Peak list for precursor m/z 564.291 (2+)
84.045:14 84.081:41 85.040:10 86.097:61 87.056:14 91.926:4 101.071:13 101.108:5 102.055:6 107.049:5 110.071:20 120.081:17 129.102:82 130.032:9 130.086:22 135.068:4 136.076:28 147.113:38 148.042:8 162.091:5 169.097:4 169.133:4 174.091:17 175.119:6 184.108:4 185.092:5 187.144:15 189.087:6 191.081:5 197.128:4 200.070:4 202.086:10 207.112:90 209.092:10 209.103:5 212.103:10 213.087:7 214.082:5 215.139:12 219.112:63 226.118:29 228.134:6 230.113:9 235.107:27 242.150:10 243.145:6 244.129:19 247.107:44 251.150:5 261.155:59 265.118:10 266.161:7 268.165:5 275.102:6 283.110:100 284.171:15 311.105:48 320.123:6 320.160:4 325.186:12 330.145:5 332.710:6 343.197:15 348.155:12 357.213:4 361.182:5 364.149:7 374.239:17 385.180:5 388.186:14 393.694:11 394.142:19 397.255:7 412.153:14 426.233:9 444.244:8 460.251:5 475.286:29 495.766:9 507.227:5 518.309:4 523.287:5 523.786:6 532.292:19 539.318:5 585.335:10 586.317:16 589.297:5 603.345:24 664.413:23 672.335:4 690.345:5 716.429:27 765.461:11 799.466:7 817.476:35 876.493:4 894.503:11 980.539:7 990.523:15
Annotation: y1 at 147.113; y2 at 261.155; y3 at 374.239; y4 at 475.286; y5 at 603.345; y6 at 716.429; y7 at 817.476; y8 at 980.539; b2 at 311.105; b3 at 412.153; y1-H2O at 129.102; y1-NH3 at 130.086; y2-H2O at 243.145; y2-NH3 at 244.129; y3-NH3 at 357.213; y5-H2O at 585.335; y5-NH3 at 586.317; y7-H2O at 799.466; b2-CH4SO at 247.107; b3-CH4SO at 348.155; b3-H2O at 394.142; b4-H2O at 507.227; b5-CH4SO at 589.297; b6-CH4SO at 690.345; a2 at 283.110; prec-CH4SO^2+ at 532.292; int. TIQ-H2O at 325.186; int. TIQ at 343.197; int. TIQT at 444.244; immonium Q-NH3 at 84.045; immonium K-NH3 at 84.081; immonium L/I at 86.097; immonium N at 87.056; immonium Q at 101.071; immonium K at 101.108; immonium Y at 136.076
Interpretation: M[+15.9949]YTIQTLNK
Estimated confidence: secure
Formula: C49H82N12O16S
Share of listed intensity explained: 56%
Cleavages seen: 8 of 8
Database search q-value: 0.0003
Protein's organism: Acetivibrio thermocellus
Measured neutral mass: 1126.567 Da
Probable second peptide in the scan: SFETPAVLHK, charge 2, m/z 564.81; its peaks: b2 at 235.107; y2 at 284.171; b3 at 364.149; y3 at 397.255; y6 at 664.413; y7 at 765.461; y8 at 894.503

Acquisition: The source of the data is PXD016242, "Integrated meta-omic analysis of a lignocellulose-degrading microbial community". A cellulose-degrading, methane-producing microbial consortium (SEM1b) enriched from a biogas reactor was grown on spruce cellulose and sampled over its life cycle at eight time points in triplicate flasks. Metaproteomics, with metatranscriptomics and metabolomics, was used to estimate absolute protein and RNA levels and protein-to-RNA ratios per population over time. Conditions of this sample: organism: SEM1b microbial consortium (Ruminiclostridium thermocellum, Coprothermobacter proteolyticus, Methanothermobacter thermautotrophicus and others); material: cells from culture; medium: spruce cellulose medium; time: 13 h. Digest: trypsin. Note that the data were acquired on Q Exactive with HCD fragmentation.